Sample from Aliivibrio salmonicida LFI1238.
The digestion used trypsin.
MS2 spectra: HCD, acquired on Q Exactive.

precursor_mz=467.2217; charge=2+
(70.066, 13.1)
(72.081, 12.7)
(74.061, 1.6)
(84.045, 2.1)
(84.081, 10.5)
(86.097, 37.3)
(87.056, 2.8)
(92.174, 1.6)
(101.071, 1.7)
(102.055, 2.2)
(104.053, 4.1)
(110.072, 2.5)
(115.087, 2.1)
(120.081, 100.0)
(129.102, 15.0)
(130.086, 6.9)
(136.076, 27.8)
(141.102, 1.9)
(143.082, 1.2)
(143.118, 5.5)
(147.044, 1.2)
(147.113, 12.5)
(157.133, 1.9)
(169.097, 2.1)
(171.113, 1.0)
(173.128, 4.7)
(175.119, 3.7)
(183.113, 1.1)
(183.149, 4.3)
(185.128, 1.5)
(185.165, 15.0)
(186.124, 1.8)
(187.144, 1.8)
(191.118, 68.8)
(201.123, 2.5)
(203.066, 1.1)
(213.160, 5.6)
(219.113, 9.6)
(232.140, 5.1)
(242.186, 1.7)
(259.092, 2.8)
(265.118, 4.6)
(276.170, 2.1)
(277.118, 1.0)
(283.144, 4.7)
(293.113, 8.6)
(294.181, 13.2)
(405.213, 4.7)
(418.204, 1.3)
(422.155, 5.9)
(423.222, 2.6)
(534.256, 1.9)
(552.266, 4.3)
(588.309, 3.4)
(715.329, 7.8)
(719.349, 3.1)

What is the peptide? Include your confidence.
AFYEEFK - 99%

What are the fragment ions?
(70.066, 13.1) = ?
(72.081, 12.7) = ?
(74.061, 1.6) = ?
(84.045, 2.1) = Imm-E-H2O
(84.081, 10.5) = Imm-K-NH3
(86.097, 37.3) = ?
(87.056, 2.8) = ?
(92.174, 1.6) = ?
(101.071, 1.7) = ?
(102.055, 2.2) = Imm-E
(104.053, 4.1) = ?
(110.072, 2.5) = ?
(115.087, 2.1) = ?
(120.081, 100.0) = Imm-F
(129.102, 15.0) = y1-H2O+
(130.086, 6.9) = y1-NH3+
(136.076, 27.8) = Imm-Y
(141.102, 1.9) = ?
(143.082, 1.2) = ?
(143.118, 5.5) = ?
(147.044, 1.2) = ?
(147.113, 12.5) = y1+
(157.133, 1.9) = ?
(169.097, 2.1) = ?
(171.113, 1.0) = ?
(173.128, 4.7) = ?
(175.119, 3.7) = ?
(183.113, 1.1) = ?
(183.149, 4.3) = ?
(185.128, 1.5) = ?
(185.165, 15.0) = ?
(186.124, 1.8) = ?
(187.144, 1.8) = ?
(191.118, 68.8) = a2+
(201.123, 2.5) = ?
(203.066, 1.1) = ?
(213.160, 5.6) = ?
(219.113, 9.6) = b2+
(232.140, 5.1) = ?
(242.186, 1.7) = ?
(259.092, 2.8) = internal-EE
(265.118, 4.6) = internal-YE-CO
(276.170, 2.1) = y2-H2O+
(277.118, 1.0) = internal-EF
(283.144, 4.7) = ?
(293.113, 8.6) = internal-YE
(294.181, 13.2) = y2+
(405.213, 4.7) = y3-H2O+
(418.204, 1.3) = ?
(422.155, 5.9) = internal-YEE
(423.222, 2.6) = y3+
(534.256, 1.9) = y4-H2O+
(552.266, 4.3) = y4+
(588.309, 3.4) = ?
(715.329, 7.8) = y5+
(719.349, 3.1) = ?

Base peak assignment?
m/z 120.081, ion Imm-F, the immonium ion of phenylalanine.

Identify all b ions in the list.
b2.

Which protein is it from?
Sulfurtransferase (VSAL_I1705, B6EMK4), residues 51 to 57.

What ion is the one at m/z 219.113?
Assignment for m/z 219.113: b2+, i.e. the first 2 residues (AF), charge 1+.